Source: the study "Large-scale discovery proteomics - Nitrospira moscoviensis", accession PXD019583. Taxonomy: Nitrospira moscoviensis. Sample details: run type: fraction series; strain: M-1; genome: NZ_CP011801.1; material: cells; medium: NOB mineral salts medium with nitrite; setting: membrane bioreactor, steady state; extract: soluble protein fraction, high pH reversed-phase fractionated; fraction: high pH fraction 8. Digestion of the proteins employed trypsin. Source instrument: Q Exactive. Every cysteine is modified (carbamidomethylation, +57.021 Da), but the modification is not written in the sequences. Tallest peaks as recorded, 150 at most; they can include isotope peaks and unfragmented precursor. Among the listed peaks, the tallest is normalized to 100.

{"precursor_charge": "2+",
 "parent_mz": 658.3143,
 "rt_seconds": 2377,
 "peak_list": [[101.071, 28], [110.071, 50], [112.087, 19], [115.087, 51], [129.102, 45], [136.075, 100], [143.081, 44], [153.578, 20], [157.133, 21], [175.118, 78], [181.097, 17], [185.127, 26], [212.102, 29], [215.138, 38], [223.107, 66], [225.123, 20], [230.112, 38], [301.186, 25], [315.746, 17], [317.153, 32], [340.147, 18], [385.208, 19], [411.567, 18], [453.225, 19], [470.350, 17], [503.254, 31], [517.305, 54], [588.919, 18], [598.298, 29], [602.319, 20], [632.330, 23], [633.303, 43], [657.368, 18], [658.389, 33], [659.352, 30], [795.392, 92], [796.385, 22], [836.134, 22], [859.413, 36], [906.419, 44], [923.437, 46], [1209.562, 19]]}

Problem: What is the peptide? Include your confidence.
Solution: AASYQYDASLAR (confidence 99%)

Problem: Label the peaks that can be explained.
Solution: y1 +R (175.118), y5 (517.305), y6 +D (632.330), y7 +Y (795.392), b2 +AA (143.081), b3 +S (230.112), y8-NH3 (906.419), y8-H2O²⁺ (453.225), b3-H2O (212.102), a2 (115.087), internal LA-CO (157.133), internal LA (185.127), imm(Q) (101.071), imm(R-NH3) (112.087), imm(Y) (136.075)